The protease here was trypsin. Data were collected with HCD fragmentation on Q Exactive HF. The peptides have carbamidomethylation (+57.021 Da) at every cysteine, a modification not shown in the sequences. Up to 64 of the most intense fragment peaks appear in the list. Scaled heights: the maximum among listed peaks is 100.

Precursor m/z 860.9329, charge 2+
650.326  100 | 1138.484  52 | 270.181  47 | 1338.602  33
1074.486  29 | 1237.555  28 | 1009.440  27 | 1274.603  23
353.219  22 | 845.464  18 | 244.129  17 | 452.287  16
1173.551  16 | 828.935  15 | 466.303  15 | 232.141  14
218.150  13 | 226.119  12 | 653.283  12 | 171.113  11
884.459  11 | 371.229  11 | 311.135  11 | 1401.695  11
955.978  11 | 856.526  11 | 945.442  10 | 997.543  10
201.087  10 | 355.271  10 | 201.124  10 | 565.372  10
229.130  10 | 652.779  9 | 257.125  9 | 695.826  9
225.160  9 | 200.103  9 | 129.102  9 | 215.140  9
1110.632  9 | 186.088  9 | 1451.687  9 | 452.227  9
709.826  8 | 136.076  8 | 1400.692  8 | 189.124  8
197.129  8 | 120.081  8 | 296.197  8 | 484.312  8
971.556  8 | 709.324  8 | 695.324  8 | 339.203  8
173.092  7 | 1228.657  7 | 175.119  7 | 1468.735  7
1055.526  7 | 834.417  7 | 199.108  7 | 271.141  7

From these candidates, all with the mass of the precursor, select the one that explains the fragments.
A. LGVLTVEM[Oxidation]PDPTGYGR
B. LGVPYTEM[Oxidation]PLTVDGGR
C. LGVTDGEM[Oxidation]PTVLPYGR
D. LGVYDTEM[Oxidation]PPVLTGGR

Pick A, LGVLTVEM[Oxidation]PDPTGYGR. Series b and y, matched ions: 12 for A, 5 for B, 6 for C and 5 for D.

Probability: 99%
Marked peaks: 136.076 is imm(Y), 171.113 is b2, 175.119 is y1, 197.129 is internal LT-18, 199.108 is internal PT, 201.124 is internal TV, 215.140 is internal LT, 232.141 is y2, 270.181 is b3, 371.229 is internal GVLT, 452.227 is y4, 466.303 is b5-18, 484.312 is b5, 565.372 is b6-18, 650.326 is y6, 828.935 is p-64^2+, 945.442 is y9-64, 1009.440 is y9, 1074.486 is y10-64, 1138.484 is y10, 1173.551 is y11-64, 1237.555 is y11, 1274.603 is y12-64, 1338.602 is y12, 1451.687 is y13